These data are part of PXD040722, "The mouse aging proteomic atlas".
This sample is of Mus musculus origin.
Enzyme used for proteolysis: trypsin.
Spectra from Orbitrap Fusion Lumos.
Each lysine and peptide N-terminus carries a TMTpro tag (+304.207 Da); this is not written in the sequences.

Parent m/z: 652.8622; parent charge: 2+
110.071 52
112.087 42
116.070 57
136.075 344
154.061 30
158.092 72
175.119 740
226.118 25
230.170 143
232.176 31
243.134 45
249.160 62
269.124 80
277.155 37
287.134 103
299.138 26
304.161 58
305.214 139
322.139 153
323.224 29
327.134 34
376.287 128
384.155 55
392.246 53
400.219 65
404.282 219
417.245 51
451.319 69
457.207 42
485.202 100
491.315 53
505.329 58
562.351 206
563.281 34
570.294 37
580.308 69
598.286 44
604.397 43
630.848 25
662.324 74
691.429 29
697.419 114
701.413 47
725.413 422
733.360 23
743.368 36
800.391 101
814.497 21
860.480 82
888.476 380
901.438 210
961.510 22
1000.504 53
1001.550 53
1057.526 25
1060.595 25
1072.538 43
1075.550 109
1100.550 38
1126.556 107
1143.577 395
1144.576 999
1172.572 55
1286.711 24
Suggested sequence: VTGYYIER [99%]
PTMs: only the fixed ones
Chemical formula: C54[13C]7H94N12[15N]2O17
Calculated monoisotopic mass: 1303.7097 Da
Mass error: +0.1 ppm
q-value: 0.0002
Neutral mass: 1303.710 Da
Stretches of unproven order: none
Explained peaks: 112.087: R-NH3 immonium, 136.075: Y immonium, 158.092: y1-NH3, 175.119: y1, 243.134: int. IE, 249.160: int. YI-CO, 277.155: int. YI, 287.134: y2-NH3, 299.138: int. YY-CO, 304.161: y2, 305.214: intact tag, 322.139: int. TGY, 327.134: int. YY, 376.287: a1, 384.155: int. GYY, 400.219: y3-NH3, 404.282: b1, 417.245: y3, 485.202: int. TGYY, 505.329: b2, 562.351: b3, 563.281: y4-NH3, 580.308: y4, 697.419: a4, 725.413: b4, 743.368: y5, 800.391: y6, 860.480: a5, 888.476: b5, 901.438: y7